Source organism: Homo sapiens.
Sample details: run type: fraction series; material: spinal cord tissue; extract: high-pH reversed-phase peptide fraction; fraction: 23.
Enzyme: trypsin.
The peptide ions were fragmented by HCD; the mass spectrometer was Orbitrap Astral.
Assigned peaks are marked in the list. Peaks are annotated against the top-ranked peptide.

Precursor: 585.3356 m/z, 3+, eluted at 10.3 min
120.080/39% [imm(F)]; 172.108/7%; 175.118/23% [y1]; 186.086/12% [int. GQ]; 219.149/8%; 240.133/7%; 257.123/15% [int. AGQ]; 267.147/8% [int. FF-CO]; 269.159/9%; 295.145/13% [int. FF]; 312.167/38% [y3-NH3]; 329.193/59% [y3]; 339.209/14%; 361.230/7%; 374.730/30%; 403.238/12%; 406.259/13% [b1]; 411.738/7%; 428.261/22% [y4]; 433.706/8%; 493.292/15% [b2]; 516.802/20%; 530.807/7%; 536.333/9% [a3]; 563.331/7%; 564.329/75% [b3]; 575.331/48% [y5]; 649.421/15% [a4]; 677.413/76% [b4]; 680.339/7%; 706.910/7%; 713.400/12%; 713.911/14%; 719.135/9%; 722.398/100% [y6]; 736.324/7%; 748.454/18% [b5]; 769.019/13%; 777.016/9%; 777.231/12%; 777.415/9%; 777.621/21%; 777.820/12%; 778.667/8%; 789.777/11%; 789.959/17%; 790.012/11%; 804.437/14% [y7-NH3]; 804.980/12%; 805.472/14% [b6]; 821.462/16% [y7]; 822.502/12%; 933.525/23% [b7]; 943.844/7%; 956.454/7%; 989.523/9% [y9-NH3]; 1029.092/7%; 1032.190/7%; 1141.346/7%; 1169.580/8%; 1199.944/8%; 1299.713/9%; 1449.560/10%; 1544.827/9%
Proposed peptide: (tmtpro)-TSALAGQVFFVPGR (very high)
Modifications: a TMTpro tag on the N-terminus; Theoretical neutral mass: 1752.9847 Da; Share of listed intensity explained: 61%; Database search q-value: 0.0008; Source protein: Hyaluronan and proteoglycan link protein 2 (HAPLN2, Q9GZV7); Observed mass: 1752.985 Da; Residues whose order the peaks leave open: P12-G13